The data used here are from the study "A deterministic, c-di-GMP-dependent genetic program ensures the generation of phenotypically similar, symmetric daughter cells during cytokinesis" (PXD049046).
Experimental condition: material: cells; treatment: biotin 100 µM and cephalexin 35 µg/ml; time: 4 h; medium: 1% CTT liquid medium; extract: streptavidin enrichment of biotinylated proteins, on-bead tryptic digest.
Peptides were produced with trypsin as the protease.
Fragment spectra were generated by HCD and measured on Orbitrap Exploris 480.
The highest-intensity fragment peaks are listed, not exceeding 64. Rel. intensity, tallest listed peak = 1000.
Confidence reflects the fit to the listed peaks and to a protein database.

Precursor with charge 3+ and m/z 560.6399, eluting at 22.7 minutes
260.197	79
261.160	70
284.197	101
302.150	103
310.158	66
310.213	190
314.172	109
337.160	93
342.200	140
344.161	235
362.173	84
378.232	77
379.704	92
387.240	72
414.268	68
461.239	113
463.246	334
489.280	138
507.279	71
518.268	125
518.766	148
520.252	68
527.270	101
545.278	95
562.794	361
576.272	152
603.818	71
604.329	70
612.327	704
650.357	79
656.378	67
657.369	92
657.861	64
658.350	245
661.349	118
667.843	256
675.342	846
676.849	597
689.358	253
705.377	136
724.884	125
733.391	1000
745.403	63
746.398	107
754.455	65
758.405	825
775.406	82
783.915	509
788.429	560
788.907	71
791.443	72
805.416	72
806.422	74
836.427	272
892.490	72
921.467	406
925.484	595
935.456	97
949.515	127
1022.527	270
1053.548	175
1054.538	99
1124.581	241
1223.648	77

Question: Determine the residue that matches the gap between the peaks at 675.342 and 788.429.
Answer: A difference of 113.087 is observed; it matches leucine or isoleucine (L/I), residue mass 113.084.

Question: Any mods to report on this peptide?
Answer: No modifications to list.

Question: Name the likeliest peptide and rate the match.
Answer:
1. LTLEVAQHLGENTVR: 99%

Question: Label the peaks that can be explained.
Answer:
- 310.213: b_3-H2O+
- 337.160: AQH internal
- 342.200: LEV internal
- 463.246: y_8++
- 489.280: y_4+
- 518.268: y_9-H2O++
- 518.766: y_9-NH3++
- 527.270: y_9++
- 562.794: y_10++
- 603.818: y_11-NH3++
- 612.327: y_11++
- 667.843: y_12-H2O++
- 675.342: y_6+
- 676.849: y_12++
- 724.884: y_13-NH3++
- 733.391: y_13++
- 775.406: y_14-NH3++
- 783.915: y_14++
- 788.429: y_7+
- 892.490: b_8+
- 925.484: y_8+
- 1053.548: y_9+
- 1124.581: y_10+
- 1223.648: y_11+

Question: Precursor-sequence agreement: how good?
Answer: The computed m/z is 560.6407; the error is therefore -1.4 ppm.

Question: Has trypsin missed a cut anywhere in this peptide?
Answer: No missed sites.

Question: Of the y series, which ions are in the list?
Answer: y4, y6, y7, y8, y9, y10, y11, y12, y13 and y14.